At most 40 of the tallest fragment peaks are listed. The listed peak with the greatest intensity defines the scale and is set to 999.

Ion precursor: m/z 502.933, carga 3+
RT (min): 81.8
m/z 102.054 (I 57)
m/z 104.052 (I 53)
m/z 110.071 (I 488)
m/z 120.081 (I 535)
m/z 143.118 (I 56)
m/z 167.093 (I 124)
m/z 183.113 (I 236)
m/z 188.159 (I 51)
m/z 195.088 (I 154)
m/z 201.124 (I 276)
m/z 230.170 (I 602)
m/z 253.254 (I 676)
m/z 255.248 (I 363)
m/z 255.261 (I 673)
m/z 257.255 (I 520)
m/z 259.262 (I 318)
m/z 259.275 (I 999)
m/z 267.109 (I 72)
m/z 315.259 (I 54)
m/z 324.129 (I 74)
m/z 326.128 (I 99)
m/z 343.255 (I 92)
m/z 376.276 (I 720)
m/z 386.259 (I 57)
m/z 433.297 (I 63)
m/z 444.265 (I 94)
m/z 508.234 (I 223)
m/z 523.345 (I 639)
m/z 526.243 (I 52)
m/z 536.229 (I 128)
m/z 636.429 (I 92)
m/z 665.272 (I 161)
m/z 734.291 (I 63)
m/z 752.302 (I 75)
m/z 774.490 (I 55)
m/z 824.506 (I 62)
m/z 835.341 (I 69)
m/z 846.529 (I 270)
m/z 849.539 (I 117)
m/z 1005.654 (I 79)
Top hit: EVMGHESTLFK[TMT6plex] (probable, 85%); alternatively something unlisted (outside chance, 15%)
Modifications: a TMT 6/10/11-plex tag on K11; Elemental formula: C64[13C]4H108N15[15N]O20S; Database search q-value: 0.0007; Organism: Mytilus galloprovincialis; Residues the ladder does not order: E1-E6, S7-T8
Peak assignments:
376.28 → y1
523.35 → y2
230.17 → intact tag
120.08 → immonium F
110.07 → immonium H
201.12 → a2
665.27 → b6-H2O
536.23 → b5-H2O
326.13 → internal MGH
636.43 → y3
752.30 → b7-H2O
324.13 → internal GHE
824.51 → y5
102.05 → a1
104.05 → immonium M

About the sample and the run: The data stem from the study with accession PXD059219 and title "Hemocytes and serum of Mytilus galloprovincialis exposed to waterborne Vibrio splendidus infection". Sample origin: Mytilus galloprovincialis. The proteins were cleaved with trypsin. Source instrument: LTQ Orbitrap Elite.